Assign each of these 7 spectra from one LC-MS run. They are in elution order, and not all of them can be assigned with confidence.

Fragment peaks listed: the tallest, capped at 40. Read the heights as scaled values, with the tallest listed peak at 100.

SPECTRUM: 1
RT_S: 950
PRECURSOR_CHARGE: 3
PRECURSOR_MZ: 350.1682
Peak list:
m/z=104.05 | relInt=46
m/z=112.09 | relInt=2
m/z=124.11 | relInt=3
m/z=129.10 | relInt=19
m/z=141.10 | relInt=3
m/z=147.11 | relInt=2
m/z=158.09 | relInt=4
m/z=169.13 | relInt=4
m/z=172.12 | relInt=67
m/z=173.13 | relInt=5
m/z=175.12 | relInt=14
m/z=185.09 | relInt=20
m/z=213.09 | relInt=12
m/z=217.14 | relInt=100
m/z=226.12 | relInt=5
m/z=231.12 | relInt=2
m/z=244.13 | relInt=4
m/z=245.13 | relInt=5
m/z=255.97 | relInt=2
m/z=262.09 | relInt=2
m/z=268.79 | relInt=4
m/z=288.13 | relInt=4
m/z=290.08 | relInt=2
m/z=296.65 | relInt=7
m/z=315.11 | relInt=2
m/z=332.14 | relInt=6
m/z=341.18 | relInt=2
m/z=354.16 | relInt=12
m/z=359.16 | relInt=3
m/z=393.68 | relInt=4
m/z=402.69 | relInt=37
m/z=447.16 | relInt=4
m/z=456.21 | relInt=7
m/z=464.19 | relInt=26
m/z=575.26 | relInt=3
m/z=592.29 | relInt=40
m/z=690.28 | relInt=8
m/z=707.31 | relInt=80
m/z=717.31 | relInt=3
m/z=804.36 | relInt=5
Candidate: not identified

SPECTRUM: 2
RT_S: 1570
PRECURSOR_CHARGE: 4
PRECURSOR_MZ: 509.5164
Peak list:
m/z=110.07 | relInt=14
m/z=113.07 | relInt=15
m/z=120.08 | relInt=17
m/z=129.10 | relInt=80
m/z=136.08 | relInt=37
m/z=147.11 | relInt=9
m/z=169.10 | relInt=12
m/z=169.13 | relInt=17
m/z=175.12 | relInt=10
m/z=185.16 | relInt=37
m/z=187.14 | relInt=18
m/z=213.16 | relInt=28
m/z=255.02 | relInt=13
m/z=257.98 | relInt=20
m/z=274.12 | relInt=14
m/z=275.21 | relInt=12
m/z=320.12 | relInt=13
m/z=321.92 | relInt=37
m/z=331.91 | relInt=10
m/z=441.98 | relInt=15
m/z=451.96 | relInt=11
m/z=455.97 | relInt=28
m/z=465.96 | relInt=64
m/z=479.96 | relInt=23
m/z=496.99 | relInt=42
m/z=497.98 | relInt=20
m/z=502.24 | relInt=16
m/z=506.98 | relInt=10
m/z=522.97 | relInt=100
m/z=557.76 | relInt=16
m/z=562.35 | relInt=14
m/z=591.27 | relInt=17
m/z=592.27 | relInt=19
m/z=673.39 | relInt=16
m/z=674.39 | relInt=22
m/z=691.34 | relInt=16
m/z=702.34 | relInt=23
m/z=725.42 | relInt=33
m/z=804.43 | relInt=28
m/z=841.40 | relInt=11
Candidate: IC(+57.02)EVRPC(+71.04)GQPVYSSLKK [35%]
Fragment matches: 129.10: y1-H2O | 136.08: immonium Y | 147.11: y1 | 274.12: b2 | 275.21: y2 | 557.76: b9 2+ | 562.35: y5 | 725.42: y6

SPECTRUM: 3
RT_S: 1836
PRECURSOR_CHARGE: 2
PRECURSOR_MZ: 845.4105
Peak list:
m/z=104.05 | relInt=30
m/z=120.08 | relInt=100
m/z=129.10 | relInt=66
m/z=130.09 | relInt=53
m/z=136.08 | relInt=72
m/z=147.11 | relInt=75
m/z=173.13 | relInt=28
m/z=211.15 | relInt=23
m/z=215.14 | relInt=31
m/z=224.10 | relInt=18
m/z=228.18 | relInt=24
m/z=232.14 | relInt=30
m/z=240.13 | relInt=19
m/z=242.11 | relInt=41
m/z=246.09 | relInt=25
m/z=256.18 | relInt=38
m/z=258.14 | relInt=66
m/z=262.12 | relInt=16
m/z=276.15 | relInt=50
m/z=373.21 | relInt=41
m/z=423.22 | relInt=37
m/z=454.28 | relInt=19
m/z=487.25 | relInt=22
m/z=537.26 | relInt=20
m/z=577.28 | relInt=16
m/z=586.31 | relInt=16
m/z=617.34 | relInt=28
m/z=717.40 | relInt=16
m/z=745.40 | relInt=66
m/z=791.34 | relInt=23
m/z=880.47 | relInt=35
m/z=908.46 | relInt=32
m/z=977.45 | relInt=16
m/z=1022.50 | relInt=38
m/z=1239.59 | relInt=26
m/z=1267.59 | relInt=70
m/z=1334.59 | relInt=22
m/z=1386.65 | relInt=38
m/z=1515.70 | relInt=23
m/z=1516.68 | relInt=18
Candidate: RVPTYQYNMNFEK [99%]
Precursor error: +5.0 ppm | Bond coverage: 10 of 12 | Peptide ends: one end was not made by the enzyme
Fragment matches: 104.05: immonium M | 120.08: immonium F | 129.10: y1-H2O | 130.09: y1-NH3 | 136.08: immonium Y | 147.11: y1 | 228.18: a2 | 246.09: internal NM | 256.18: b2 | 258.14: y2-H2O | 262.12: internal NF | 276.15: y2 | 373.21: b6 2+ | 423.22: y3 | 454.28: b4 | 537.26: y4 | 577.28: b9 2+ | 617.34: b5 | 717.40: a6 | 745.40: b6 | 880.47: a7 | 908.46: b7 | 1022.50: b8 | 1239.59: a10 | 1267.59: b10 | 1515.70: y12-H2O | 1516.68: y12-NH3

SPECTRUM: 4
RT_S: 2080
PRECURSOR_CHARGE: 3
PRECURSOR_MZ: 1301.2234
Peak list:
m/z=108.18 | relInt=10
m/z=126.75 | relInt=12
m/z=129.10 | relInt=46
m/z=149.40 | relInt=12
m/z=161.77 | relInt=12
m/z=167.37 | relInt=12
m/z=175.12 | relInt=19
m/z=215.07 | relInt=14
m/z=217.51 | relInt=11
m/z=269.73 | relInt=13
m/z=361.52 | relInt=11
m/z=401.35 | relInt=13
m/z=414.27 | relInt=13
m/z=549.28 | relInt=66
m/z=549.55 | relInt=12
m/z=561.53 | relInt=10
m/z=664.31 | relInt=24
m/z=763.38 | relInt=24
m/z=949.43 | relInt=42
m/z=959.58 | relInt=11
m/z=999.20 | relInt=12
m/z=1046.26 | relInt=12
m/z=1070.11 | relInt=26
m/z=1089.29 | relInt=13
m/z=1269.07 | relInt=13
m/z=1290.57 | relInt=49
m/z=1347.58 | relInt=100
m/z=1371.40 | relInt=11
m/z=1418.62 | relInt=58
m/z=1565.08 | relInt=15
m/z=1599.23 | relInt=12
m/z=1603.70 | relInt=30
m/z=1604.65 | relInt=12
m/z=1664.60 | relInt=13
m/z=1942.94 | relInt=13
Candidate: KVDVDEYDENKFVDEEDGGDGQAGPDEGEVDSC(+71.04)LR [40%]
Fragment matches: 175.12: y1 | 549.28: y4 | 664.31: y5 | 763.38: y6 | 949.43: y8 | 1290.57: y11 | 1347.58: y12 | 1418.62: y13 | 1603.70: y15

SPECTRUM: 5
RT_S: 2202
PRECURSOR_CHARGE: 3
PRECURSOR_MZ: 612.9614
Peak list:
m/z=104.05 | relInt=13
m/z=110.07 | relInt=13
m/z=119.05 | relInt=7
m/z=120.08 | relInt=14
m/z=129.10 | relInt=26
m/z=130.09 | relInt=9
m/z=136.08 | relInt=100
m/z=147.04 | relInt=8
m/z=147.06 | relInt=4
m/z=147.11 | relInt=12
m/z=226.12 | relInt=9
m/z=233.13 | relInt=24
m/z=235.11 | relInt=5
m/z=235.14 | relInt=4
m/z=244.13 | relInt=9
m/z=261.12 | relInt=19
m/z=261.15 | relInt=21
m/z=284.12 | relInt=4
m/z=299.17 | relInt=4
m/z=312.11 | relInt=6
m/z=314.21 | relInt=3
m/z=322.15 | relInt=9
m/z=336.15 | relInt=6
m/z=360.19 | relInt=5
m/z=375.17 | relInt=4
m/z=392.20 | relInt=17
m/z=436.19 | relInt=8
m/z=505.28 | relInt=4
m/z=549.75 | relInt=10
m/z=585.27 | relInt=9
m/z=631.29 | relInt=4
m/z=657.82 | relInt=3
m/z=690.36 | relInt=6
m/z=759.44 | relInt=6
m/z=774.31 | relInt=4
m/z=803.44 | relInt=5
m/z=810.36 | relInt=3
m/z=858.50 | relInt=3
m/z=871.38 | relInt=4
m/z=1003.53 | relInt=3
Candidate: YPYVC(+71.04)HAELNAIMNK [70%]
Fragment matches: 104.05: immonium M | 110.07: immonium H | 129.10: y1-H2O | 130.09: y1-NH3 | 136.08: immonium Y | 147.11: y1 | 233.13: a2 | 244.13: y2-NH3 | 261.12: b2 | 261.15: y2 | 284.12: internal C(+71.04)H-CO | 299.17: internal LNA | 312.11: internal C(+71.04)H | 360.19: internal PYV | 375.17: y3-NH3 | 392.20: y3 | 505.28: y4 | 631.29: b10 2+ | 657.82: y11 2+ | 690.36: y6 | 803.44: y7 | 1003.53: y9

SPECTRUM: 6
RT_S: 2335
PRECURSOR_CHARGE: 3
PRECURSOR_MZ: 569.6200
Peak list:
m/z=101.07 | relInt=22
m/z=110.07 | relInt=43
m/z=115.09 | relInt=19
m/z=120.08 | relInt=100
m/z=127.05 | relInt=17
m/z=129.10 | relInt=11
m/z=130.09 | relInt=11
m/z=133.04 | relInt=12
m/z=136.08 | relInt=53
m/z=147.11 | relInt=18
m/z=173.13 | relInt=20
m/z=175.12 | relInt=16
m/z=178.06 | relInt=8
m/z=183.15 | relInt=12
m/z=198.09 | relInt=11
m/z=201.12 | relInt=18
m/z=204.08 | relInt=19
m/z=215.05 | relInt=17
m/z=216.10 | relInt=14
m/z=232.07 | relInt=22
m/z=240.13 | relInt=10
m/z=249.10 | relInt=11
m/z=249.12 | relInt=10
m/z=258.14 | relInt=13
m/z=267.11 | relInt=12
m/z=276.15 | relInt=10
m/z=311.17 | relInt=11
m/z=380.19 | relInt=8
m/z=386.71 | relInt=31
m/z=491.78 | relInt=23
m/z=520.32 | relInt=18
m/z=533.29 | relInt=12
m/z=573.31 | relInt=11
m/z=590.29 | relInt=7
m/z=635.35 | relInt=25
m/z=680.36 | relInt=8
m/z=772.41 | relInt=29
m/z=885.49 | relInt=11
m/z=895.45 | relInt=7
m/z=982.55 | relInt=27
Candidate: GDLIEHFSQFGTVEK [90%]
Precursor error: +4.1 ppm | Bond coverage: 6 of 14 | Peptide ends: one end was not made by the enzyme
Fragment matches: 101.07: immonium Q | 110.07: immonium H | 120.08: immonium F | 129.10: y1-H2O | 130.09: y1-NH3 | 147.11: y1 | 258.14: a3 | 276.15: y2 | 380.19: internal IEH | 533.29: y5 | 590.29: y10 2+ | 680.36: y6 | 895.45: y8

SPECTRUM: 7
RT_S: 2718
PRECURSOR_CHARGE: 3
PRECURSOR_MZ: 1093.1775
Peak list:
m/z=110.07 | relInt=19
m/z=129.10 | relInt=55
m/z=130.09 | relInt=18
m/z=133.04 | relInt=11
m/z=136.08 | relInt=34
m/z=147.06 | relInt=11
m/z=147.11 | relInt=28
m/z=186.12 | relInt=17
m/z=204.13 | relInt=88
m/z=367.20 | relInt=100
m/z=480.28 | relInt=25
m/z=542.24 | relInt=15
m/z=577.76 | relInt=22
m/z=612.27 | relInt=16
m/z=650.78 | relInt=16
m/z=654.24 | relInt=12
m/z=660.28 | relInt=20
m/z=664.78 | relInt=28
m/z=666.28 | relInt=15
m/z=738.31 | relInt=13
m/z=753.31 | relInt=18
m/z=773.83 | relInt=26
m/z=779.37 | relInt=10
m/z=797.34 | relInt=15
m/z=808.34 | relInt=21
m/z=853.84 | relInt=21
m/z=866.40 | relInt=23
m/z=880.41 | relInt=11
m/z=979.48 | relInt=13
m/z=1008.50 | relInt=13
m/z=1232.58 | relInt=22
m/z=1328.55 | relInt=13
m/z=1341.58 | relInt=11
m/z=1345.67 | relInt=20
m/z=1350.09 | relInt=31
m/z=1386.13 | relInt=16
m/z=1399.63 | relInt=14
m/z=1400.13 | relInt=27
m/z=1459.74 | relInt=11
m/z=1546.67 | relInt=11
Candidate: KASEEDHTNAAC(+71.04)FAC(+57.02)ILLSHGEENVIYGK [70%]
Fragment matches: 110.07: immonium H | 129.10: y1-H2O | 130.09: y1-NH3 | 133.04: immonium C(cam) | 136.08: immonium Y | 147.11: y1 | 186.12: y2-H2O | 204.13: y2 | 367.20: y3 | 480.28: y4 | 542.24: b10 2+ | 577.76: b11 2+ | 660.28: b6 | 664.78: b12 2+ | 738.31: b13 2+ | 773.83: b14 2+ | 797.34: b7 | 853.84: b15 2+ | 1008.50: y9 | 1232.58: y11 | 1328.55: b12 | 1341.58: b24-NH3 2+ | 1345.67: y12 | 1350.09: b24 2+ | 1399.63: b25 2+ | 1400.13: b25 2+ M+1

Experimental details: The biological material was derived from Homo sapiens. Digestion of the proteins employed trypsin. The instrument was LTQ Orbitrap Velos, and the fragmentation method was HCD.